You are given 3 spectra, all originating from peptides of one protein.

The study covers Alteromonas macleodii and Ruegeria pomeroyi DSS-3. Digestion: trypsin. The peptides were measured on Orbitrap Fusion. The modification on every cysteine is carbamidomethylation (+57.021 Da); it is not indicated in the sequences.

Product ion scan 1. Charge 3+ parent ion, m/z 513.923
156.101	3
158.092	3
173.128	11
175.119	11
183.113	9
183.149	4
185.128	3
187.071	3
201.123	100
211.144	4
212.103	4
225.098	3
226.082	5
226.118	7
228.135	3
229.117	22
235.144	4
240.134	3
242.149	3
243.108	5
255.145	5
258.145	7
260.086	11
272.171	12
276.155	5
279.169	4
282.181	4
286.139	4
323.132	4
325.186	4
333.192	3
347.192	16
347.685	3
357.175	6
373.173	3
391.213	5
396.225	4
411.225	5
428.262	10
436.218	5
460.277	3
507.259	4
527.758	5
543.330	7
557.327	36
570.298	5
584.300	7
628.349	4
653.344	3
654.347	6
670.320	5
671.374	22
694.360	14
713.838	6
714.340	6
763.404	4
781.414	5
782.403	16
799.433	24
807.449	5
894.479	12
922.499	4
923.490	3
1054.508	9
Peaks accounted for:
175.119 y1
272.171 y2
428.262 y4
694.360 y6
347.685 y6^2
807.449 y7
894.479 y8
1054.508 y9
527.758 y9^2
584.300 y10^2
670.320 y12^2
713.838 y13^2
201.123 b2
258.145 b3
373.173 b4
158.092 y1-NH3
255.145 y2-NH3
183.113 b2-H2O
240.134 b3-H2O
173.128 a2
187.071 int EG
229.117 int DL
260.086 int SGD
286.139 int GDL
714.340 y13^2 iso1
Match: LSGDLCSLHEGVPR (99%)

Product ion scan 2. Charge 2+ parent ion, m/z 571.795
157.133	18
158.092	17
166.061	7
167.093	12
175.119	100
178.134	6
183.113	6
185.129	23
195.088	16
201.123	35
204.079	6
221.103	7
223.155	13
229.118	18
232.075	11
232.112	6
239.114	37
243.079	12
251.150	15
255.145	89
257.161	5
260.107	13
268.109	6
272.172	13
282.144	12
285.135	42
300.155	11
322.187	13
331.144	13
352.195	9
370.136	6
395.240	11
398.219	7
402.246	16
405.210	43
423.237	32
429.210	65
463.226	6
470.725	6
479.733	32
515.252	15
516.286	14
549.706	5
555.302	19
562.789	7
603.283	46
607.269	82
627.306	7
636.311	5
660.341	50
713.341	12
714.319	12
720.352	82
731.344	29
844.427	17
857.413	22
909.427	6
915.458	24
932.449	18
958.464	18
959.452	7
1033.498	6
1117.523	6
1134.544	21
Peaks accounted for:
175.119 y1
405.210 y3
607.269 y5
720.352 y6
857.413 y7
429.210 y7^2
958.464 y8
479.733 y8^2
515.252 y9^2
185.129 b2
423.237 b4
158.092 y1-NH3
470.725 y8-H2O^2
157.133 a2
395.240 a4
562.789 precursor-H2O^2
183.113 int IS-H2O
201.123 int IS
221.103 int TH-H2O
223.155 int HI-CO
239.114 int TH
251.150 int HI
Match: IATHISDTER (99%)
Probable co-eluting peptide: VCAIHTTGSQSGNGAVR (3+), giving b2 260.107, b3 331.144, y4 402.246, y5 516.286, y7 660.341, y11 1033.498, y12 1134.544

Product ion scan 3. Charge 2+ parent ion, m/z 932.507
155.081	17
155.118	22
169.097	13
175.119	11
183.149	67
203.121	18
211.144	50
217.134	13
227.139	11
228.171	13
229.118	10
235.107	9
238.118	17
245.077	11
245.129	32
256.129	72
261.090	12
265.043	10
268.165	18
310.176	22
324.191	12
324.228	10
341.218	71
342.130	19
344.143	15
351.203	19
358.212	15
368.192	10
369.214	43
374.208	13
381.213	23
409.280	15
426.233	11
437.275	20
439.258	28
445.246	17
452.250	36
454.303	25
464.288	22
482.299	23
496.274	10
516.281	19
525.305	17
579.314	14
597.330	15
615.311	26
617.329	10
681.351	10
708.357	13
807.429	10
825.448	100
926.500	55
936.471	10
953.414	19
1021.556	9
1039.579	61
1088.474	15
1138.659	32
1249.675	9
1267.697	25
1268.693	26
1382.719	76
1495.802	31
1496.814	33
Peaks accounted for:
310.176 y2
381.213 y3
452.250 y4
615.311 y5
926.500 y8
1138.659 y10
1267.697 y11
1382.719 y12
1495.802 y13
256.129 b3
369.214 b4
482.299 b5
597.330 b6
825.448 b8
1039.579 b10
1249.675 y11-H2O
238.118 b3-H2O
351.203 b4-H2O
464.288 b5-H2O
579.314 b6-H2O
708.357 b7-H2O
807.429 b8-H2O
1021.556 b10-H2O
341.218 a4
454.303 a5
155.081 int GP
183.149 int PL-CO
211.144 int PL
229.118 int LD
235.107 int YA
245.077 int DE
268.165 int GPL
324.228 int PLL
344.143 int DEV
374.208 int PLY
439.258 int PLLD
445.246 int PLYA
516.281 int PLYAA
1268.693 y11 iso1
1496.814 y13 iso1
Match: TGPLLDEVLTPLYAAYK (99%)

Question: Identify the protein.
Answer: Ribonuclease R (rnr, Q5LN82, Ruegeria pomeroyi).

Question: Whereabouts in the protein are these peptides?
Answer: LSGDLCSLHEGVPR (330-343), TGPLLDEVLTPLYAAYK (391-407), IATHISDTER (596-605).

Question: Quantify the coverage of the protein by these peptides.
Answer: 41 of the 752 residues, or 5%.